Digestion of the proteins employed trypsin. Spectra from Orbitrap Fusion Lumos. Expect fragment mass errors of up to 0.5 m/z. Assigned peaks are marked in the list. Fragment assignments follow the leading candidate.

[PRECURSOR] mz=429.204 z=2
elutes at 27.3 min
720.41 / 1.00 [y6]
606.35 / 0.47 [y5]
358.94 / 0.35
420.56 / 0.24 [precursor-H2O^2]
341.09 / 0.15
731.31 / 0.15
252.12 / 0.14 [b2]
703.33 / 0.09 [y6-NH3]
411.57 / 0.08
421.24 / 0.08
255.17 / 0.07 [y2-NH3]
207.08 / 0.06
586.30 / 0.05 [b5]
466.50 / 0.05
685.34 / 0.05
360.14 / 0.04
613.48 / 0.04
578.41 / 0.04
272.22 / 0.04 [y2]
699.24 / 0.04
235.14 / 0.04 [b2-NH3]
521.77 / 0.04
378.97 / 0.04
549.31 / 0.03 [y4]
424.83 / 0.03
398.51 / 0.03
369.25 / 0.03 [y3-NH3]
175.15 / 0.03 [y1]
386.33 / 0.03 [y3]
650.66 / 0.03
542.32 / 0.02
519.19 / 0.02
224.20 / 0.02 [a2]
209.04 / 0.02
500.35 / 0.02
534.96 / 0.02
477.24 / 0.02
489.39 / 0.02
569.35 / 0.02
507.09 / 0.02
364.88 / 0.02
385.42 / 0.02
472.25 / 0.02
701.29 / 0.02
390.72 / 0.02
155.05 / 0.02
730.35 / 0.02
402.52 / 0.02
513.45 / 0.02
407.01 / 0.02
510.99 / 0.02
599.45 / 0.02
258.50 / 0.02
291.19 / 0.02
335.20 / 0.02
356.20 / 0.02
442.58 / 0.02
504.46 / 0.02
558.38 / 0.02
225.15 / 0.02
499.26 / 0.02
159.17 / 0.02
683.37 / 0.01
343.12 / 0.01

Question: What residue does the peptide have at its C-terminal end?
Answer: Arginine, symbol R.

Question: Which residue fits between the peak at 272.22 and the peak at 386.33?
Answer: Gap: 114.11 | Match: asparagine (N) | Residue mass: 114.04

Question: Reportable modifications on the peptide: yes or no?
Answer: None to report.

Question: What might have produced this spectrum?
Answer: {"HNGYNPR": 0.99}